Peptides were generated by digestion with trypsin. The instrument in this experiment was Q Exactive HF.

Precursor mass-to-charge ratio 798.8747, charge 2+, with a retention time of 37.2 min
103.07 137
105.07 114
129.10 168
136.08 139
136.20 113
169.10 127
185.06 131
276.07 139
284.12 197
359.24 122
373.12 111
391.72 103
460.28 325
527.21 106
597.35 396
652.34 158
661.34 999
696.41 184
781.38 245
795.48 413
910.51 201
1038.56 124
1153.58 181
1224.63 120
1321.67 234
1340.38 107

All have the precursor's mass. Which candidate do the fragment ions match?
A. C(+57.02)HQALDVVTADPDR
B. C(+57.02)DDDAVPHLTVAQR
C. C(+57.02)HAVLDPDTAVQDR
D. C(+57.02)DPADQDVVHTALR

Option D. Totals of matched b and y ions: 0 for A, 3 for B, 0 for C and 13 for D.

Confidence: firm
Fragment assignments: 359.24 [y3+] | 460.28 [y4+] | 597.35 [y5+] | 696.41 [y6+] | 795.48 [y7+] | 910.51 [y8+] | 1038.56 [y9+] | 1153.58 [y10+] | 1224.63 [y11+] | 1321.67 [y12+] | 661.34 [y12++] | 276.07 [b2+] | 373.12 [b3+] | 652.34 [y12-H2O++] | 169.10 [internal PA] | 284.12 [internal DPA] | 527.21 [internal PADQD]